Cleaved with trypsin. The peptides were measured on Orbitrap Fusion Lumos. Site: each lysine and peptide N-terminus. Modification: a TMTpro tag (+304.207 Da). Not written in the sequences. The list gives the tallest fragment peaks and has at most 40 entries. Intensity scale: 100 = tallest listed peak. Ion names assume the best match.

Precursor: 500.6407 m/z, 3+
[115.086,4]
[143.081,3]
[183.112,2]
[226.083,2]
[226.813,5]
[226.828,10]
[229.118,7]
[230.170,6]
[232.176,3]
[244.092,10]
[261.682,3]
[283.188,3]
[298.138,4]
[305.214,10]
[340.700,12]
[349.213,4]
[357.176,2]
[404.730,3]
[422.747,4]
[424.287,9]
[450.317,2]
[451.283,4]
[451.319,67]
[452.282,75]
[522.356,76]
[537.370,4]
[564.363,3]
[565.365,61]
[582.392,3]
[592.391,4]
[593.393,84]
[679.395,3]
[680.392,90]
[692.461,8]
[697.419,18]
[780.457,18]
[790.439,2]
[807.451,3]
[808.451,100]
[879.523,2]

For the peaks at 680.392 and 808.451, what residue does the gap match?
The residue matching the gap of 128.059 is glutamine (Q), residue mass 128.059.

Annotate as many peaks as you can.
y1 (451.32), y2 (522.36), y2++ (261.68), y3 (593.39), y4 (692.46), b1 (452.28), b2 (565.37), b3 (680.39), b4 (808.45), b4-H2O (790.44), a1 (424.29), a2 (537.37), a4 (780.46), int(AA-CO) (115.09), int(AA) (143.08), int(LD) (229.12), int(DQ) (244.09), int(LDQ) (357.18), cleaved tag (305.21)

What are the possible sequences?
FLDQVAAK
Confidence in the match: 99%

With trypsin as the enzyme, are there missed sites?
Zero.